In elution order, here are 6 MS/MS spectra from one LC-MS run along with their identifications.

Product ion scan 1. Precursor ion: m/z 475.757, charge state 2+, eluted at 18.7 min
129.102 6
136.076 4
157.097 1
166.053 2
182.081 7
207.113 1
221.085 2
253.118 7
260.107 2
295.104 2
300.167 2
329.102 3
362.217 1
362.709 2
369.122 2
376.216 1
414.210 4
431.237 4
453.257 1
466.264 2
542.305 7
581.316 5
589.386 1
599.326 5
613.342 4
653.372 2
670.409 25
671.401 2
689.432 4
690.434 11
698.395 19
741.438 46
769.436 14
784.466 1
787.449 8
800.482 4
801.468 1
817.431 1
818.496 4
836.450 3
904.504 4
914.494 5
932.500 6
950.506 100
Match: RAGEKGVAY (0.99)
Peaks accounted for:
182.081,y1
253.118,y2
414.210,b4
542.305,b5
599.326,b6
300.167,b6++
698.395,b7
769.436,b8
581.316,b6-H2O
376.216,b8-H2O++
741.438,a8
950.506,p
136.076,immonium Y

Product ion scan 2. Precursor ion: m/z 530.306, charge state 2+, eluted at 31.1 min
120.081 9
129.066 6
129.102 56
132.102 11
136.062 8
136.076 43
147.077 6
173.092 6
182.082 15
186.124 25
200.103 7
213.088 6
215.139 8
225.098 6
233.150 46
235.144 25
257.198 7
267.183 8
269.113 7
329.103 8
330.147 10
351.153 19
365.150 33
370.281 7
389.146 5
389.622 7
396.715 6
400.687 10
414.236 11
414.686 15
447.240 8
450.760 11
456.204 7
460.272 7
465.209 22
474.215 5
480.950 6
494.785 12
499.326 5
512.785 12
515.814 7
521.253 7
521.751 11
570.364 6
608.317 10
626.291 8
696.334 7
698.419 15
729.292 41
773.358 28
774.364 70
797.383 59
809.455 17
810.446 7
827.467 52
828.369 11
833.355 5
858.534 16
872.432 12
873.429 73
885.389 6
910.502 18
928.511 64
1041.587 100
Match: KKLEAQETL (0.99)
Peaks accounted for:
132.102,y1
233.150,y2
257.198,b2
370.281,b3
499.326,b4
570.364,b5
698.419,b6
827.467,b7
414.236,b7++
928.511,b8
215.139,y2-H2O
809.455,b7-H2O
910.502,b8-H2O

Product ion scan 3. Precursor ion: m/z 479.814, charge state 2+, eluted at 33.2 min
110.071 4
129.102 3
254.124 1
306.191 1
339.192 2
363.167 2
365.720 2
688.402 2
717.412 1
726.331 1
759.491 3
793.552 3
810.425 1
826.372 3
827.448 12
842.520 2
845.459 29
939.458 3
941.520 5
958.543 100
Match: AKKRPIVF (0.90)
Peaks accounted for:
759.491,y6
793.552,b7

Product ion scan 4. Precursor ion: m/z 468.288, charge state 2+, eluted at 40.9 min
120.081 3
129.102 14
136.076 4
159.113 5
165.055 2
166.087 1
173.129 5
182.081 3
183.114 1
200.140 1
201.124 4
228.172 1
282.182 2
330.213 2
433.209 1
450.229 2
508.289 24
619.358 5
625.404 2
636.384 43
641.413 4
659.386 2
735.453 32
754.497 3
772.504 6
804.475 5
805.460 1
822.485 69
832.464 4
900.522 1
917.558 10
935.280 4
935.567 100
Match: ISVKGRIY (0.99)
Peaks accounted for:
182.081,y1
508.289,y4
636.384,y5
735.453,y6
822.485,y7
201.124,b2
641.413,b6
754.497,b7
619.358,y5-NH3
804.475,y7-H2O
805.460,y7-NH3
183.114,b2-H2O
282.182,b3-H2O
173.129,a2
935.567,p
228.172,int VK
136.076,immonium Y

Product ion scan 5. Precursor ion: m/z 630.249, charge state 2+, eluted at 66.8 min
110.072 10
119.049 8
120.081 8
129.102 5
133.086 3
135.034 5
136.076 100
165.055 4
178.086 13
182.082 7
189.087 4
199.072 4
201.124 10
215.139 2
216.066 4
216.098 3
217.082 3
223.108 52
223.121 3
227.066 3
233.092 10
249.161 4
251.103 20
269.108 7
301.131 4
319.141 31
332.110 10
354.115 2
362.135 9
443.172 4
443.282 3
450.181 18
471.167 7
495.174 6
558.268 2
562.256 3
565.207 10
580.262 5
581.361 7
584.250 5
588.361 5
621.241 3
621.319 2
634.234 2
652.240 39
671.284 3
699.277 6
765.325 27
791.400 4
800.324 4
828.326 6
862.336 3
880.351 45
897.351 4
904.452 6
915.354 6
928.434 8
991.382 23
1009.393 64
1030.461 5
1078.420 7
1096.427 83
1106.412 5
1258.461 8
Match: YSEDLSDMHY (0.99)
Peaks accounted for:
182.082,y1
319.141,y2
450.181,y3
565.207,y4
652.240,y5
765.325,y6
880.351,y7
1009.393,y8
1096.427,y9
251.103,b2
495.174,b4
1078.420,b9
301.131,y2-H2O
634.234,y5-H2O
862.336,y7-H2O
991.382,y8-H2O
233.092,b2-H2O
362.135,b3-H2O
223.108,a2
621.241,p-H2O++
189.087,int SE-CO
199.072,int SE-H2O
201.124,int LS
217.082,int SE
269.108,int MH
332.110,int SED
471.167,int SDMH
110.072,immonium H
136.076,immonium Y

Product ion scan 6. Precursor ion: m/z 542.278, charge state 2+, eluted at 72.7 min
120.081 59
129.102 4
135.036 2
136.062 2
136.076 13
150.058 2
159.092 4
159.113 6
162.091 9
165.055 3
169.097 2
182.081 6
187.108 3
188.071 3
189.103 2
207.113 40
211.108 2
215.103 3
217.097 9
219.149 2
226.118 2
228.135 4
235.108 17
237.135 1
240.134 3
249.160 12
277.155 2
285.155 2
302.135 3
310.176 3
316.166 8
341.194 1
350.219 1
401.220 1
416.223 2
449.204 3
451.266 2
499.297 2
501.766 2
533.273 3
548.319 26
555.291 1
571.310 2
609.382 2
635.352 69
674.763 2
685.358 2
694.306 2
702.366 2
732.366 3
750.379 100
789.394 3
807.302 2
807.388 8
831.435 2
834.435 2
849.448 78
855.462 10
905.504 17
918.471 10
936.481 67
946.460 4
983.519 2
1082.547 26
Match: FSVDSPRIY (0.99)
Peaks accounted for:
182.081,y1
451.266,y3
548.319,y4
635.352,y5
750.379,y6
849.448,y7
936.481,y8
235.108,b2
449.204,b4
789.394,b7
277.155,y2-H2O
732.366,y6-H2O
831.435,y7-H2O
416.223,y7-H2O++
918.471,y8-H2O
217.097,b2-H2O
316.166,b3-H2O
207.113,a2
533.273,p-H2O++
159.113,int SV-CO
169.097,int SV-H2O
187.108,int SV
215.103,int VD
302.135,int SVD
341.194,int SPR
120.081,immonium F
136.076,immonium Y
Likely also present: VQGIFVEKY, 2+, precursor 541.80. Ions: b2 228.135, b3 285.155, y2 310.176, y5 685.358, y7 855.462, y8 983.519

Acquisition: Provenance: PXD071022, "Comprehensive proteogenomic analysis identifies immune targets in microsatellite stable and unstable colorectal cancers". The sample analysed here came from Homo sapiens. Sample details: material: primary tumor tissue (colon); clinical group: colorectal adenocarcinoma; extract: HLA class I peptides (W6/32 immunoprecipitation). Digestion: none; peptides measured without protease treatment. Recorded on Orbitrap Ascend.